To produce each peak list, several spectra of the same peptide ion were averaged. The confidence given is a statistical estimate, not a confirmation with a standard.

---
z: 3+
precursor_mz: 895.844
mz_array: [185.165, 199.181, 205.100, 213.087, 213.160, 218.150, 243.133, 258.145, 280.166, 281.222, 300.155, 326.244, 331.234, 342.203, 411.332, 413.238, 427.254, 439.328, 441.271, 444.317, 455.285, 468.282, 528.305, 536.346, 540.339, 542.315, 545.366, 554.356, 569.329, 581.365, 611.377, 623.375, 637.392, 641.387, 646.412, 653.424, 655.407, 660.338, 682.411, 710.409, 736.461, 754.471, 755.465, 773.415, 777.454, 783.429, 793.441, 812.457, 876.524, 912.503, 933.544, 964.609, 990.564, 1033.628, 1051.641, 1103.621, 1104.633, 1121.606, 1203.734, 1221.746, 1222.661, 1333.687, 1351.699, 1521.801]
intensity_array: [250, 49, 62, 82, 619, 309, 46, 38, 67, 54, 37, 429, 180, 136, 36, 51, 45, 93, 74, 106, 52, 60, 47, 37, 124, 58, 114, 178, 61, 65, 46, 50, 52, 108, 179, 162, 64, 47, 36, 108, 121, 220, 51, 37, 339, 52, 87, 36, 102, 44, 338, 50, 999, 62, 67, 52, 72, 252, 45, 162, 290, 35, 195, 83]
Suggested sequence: VLLLDVTPLSLGIETMGGVMTTLIAK - almost certain, 99%
Elemental formula: C121H213N27O36S2
Theoretical neutral mass: 2684.5108 Da
Organism: Escherichia coli
Order not shown by the fragments: V1-L2, P8-L9, A25-K26
Assignments:
| m/z | ion |
|---|---|
| 218.15 | y2 |
| 331.23 | y3 |
| 444.32 | y4 |
| 545.37 | y5 |
| 646.41 | y6 |
| 777.45 | y7 |
| 876.52 | y8 |
| 933.54 | y9 |
| 990.56 | y10 |
| 1121.61 | y11 |
| 1222.66 | y12 |
| 1351.70 | y13 |
| 1521.80 | y15 |
| 213.16 | b2 |
| 326.24 | b3 |
| 439.33 | b4 |
| 554.36 | b5 |
| 653.42 | b6 |
| 754.47 | b7 |
| 964.61 | b9 |
| 1051.64 | b10 |
| 1221.75 | b12 |
| 1333.69 | y13-H2O |
| 536.35 | b5-H2O |
| 736.46 | b7-H2O |
| 1033.63 | b10-H2O |
| 1203.73 | b12-H2O |
| 185.17 | a2 |
| 411.33 | a4 |
| 243.13 | int. IE |
| 258.15 | int. SLG |
| 300.16 | int. GIE |
| 342.20 | int. LLD |
| 413.24 | int. LGIE |
| 441.27 | int. LLDV |
| 455.29 | int. LLLD |
| 468.28 | int. PLSLG |
| 581.37 | int. PLSLGI |
| 755.47 | b7 M+1 |

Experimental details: Species of origin: Escherichia coli. Fragmented using HCD.